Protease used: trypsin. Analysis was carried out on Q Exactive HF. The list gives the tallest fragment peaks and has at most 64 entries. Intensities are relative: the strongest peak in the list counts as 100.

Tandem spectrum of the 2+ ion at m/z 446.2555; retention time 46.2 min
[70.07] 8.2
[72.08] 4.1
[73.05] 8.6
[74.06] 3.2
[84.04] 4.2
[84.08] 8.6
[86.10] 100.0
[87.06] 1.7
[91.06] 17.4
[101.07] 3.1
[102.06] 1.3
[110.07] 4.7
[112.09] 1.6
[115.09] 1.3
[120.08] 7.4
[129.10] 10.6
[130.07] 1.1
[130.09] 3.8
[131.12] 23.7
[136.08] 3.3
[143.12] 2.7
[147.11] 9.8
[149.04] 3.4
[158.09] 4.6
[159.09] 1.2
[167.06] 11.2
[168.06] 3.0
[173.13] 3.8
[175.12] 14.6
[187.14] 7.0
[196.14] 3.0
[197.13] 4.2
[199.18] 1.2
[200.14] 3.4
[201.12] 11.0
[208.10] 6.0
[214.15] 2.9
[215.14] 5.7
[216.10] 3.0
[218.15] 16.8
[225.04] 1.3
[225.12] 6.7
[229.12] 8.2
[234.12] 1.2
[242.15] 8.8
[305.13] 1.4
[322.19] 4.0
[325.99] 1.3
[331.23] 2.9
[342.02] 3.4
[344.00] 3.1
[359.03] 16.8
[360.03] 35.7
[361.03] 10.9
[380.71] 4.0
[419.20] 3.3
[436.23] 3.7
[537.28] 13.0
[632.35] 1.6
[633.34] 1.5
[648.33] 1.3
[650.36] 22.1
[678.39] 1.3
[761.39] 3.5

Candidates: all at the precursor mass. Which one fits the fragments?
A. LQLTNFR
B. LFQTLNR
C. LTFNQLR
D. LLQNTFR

The peptide is LQLTNFR (A). Matched b and y ions stand at 6 for A, 1 for B, 2 for C and 3 for D.

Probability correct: 99%
Fragment annotation: 74.06 [immonium T]; 84.04 [immonium Q-NH3]; 86.10 [immonium L/I]; 87.06 [immonium N]; 101.07 [immonium Q]; 112.09 [immonium R-NH3]; 120.08 [immonium F]; 158.09 [y1-NH3+]; 175.12 [y1+]; 187.14 [internal LT-CO]; 197.13 [internal LT-H2O]; 214.15 [a2+]; 215.14 [internal LT]; 216.10 [internal TN]; 225.12 [b2-NH3+]; 242.15 [b2+]; 322.19 [y2+]; 380.71 [y6-H2O++]; 419.20 [y3-NH3+]; 436.23 [y3+]; 537.28 [y4+]; 632.35 [y5-H2O+]; 633.34 [y5-NH3+]; 650.36 [y5+]; 761.39 [y6-NH3+]